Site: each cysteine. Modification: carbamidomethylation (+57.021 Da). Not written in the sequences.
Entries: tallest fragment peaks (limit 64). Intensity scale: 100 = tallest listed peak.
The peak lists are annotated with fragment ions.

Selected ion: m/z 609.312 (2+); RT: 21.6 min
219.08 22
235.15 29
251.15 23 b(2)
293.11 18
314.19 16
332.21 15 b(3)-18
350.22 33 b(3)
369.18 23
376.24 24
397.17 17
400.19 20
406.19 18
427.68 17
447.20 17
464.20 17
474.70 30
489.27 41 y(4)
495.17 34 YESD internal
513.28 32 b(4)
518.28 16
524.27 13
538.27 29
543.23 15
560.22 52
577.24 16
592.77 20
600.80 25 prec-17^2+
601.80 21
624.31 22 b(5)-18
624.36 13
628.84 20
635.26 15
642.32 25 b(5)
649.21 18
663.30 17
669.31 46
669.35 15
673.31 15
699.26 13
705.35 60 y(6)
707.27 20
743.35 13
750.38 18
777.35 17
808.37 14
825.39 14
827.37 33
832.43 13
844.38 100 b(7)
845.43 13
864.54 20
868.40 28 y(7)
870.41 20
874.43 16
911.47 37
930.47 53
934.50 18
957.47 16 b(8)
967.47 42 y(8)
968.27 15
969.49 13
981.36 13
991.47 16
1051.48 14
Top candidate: HLVYESDLNK
Chance of being right: 0.99
Mods: none; Theoretical neutral mass: 1216.6088 Da; Bond coverage: 7 of 9; Precursor neutral mass: 1216.609 Da

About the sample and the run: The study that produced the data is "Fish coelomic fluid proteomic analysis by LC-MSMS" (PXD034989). Digested with trypsin. These spectra were measured on timsTOF Pro.